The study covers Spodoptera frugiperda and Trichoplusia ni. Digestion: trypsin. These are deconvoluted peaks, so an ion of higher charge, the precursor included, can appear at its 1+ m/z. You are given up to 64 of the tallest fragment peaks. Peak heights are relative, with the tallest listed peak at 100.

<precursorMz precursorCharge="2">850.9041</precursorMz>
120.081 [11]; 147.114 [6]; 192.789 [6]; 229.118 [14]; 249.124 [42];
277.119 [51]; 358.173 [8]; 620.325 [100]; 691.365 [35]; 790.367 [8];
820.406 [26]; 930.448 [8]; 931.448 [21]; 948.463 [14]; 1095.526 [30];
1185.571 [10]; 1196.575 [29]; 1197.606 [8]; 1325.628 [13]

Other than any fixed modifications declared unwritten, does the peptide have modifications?
No.

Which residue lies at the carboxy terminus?
Residue: lysine (K).

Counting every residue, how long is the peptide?
Residues: 15.

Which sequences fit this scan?
EFVETFQEAPSTTSK
Probability correct: 0.99

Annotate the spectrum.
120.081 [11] [imm F]; 147.114 [6] [y(1)+]; 192.789 [6] [?]; 229.118 [14] [internal-VE]; 249.124 [42] [a(2)+];
277.119 [51] [b(2)+]; 358.173 [8] [b(3)-H2O+]; 620.325 [100] [y(6)+]; 691.365 [35] [y(7)+]; 790.367 [8] [?];
820.406 [26] [y(8)+]; 930.448 [8] [y(9)-H2O+]; 931.448 [21] [y(9)-NH3+]; 948.463 [14] [y(9)+]; 1095.526 [30] [y(10)+];
1185.571 [10] [?]; 1196.575 [29] [y(11)+]; 1197.606 [8] [?]; 1325.628 [13] [y(12)+]

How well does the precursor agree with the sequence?
m/z (calc) = 850.9043; error = -0.3 ppm.

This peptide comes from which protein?
U2 snRNP-associated SURP motif-containing protein isoform X1 (LOC113501834, A0A7E5WES7, Trichoplusia ni), residues 29 to 43.

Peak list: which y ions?
y1, y6, y7, y8, y9, y10, y11 and y12.